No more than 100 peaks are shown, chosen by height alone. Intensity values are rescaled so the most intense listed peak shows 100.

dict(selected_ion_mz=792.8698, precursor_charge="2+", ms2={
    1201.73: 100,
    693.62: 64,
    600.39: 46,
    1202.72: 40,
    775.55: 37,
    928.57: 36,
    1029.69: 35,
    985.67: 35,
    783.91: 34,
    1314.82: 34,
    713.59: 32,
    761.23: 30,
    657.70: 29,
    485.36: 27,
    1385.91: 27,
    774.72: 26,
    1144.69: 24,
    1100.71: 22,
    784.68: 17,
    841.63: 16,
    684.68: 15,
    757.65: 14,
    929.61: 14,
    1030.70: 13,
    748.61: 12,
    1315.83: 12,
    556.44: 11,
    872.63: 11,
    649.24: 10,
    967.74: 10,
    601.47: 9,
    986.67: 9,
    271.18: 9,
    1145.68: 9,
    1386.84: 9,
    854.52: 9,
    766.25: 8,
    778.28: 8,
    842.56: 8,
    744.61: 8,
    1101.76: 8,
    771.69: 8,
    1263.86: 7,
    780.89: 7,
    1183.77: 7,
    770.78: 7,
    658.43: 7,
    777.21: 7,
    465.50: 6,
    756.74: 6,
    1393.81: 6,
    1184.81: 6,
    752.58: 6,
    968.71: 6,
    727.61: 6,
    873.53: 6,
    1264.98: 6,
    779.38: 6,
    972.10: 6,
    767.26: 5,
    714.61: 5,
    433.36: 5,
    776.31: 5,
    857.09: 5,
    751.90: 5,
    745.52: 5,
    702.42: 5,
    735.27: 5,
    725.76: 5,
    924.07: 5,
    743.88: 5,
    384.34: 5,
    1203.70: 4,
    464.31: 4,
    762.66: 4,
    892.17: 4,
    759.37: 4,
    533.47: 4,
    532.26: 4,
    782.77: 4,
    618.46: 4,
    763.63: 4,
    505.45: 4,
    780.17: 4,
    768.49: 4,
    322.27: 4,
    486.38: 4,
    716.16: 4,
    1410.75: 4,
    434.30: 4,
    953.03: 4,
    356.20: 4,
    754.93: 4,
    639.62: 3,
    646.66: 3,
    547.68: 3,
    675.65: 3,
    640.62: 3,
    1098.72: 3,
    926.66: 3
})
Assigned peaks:
y2 322.27
b4 384.34
y3 485.36
y3 isotope 486.38
b6 556.44
y4 600.39
y11-H2O 2+ 649.24
y12-H2O 2+ 684.68
y12 2+ 693.62
y5 713.59
y5 isotope 714.61
b8-NH3 727.61
b8 744.61
b8 isotope 745.52
y13-H2O 2+ 748.61
y13 2+ 757.65
p-H2O 2+ 783.91
y6 841.63
y6 isotope 842.56
b9-H2O 854.52
b9 872.63
b9 isotope 873.53
y7 928.57
y7 isotope 929.61
b10-H2O 967.74
b10 985.67
b10 isotope 986.67
y8 1029.69
y8 isotope 1030.70
b11 1100.71
b11 isotope 1101.76
y9 1144.69
y9 isotope 1145.68
y10-H2O 1183.77
y10-H2O isotope 1184.81
y10 1201.73
y10 isotope 1202.72
b12 1263.86
b12 isotope 1264.98
y11 1314.82
y11 isotope 1315.83
y12 1385.91
y12 isotope 1386.84
b13-NH3 1393.81
b13 1410.75
Ranking:
1) AQALGDTSQLDYM[+15.9949]R 99%
Mods: oxidation on M13 | Molecular formula: C65H105N19O25S | Theoretical neutral mass: 1583.7250 Da | Matched intensity: 68% | Bonds covered: 13 of 13 | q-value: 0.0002 | Measured neutral mass: 1583.725 Da | Stretches of unproven order: none

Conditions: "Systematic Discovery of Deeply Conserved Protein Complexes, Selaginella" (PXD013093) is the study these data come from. Organism(s): Selaginella moellendorffii. Sample conditions: run type: fraction series; material: green tissue; extract: native protein extract, size exclusion chromatography; fraction: SEC fraction 05. The digestion used trypsin. The experiment used Orbitrap Fusion Lumos as its mass spectrometer. The fragment scans are low resolution (about ±0.5 m/z).